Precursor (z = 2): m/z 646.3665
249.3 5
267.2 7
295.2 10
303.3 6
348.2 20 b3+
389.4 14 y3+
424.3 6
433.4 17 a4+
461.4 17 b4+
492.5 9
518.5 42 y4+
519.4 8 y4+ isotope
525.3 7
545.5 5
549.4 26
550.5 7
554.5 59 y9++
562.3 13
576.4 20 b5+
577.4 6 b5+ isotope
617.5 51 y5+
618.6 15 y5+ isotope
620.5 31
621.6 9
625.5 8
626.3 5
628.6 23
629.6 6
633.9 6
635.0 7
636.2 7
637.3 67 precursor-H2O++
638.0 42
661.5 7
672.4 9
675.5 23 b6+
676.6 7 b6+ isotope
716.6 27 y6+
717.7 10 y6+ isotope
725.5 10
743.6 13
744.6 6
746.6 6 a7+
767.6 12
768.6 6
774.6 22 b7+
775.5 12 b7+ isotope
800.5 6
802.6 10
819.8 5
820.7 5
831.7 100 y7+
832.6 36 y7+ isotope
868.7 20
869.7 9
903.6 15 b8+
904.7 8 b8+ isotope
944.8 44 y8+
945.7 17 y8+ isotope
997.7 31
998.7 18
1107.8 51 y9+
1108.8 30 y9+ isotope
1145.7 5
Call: IAYIDVVETLR (prob. 99%)
PTMs: none; Monoisotopic mass: 1290.7184 Da; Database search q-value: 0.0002; Measured neutral mass: 1290.718 Da; Stretches of unproven order: I1-A2, T9-R11

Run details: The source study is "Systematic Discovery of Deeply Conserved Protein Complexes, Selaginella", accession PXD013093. Taxon: Selaginella moellendorffii. Conditions of this sample: run type: fraction series; material: green tissue; extract: native protein extract, size exclusion chromatography; fraction: SEC fraction 05. The digestion used trypsin. Source instrument: Orbitrap Fusion Lumos. Fragment masses are of low resolution, good to about 0.5 m/z.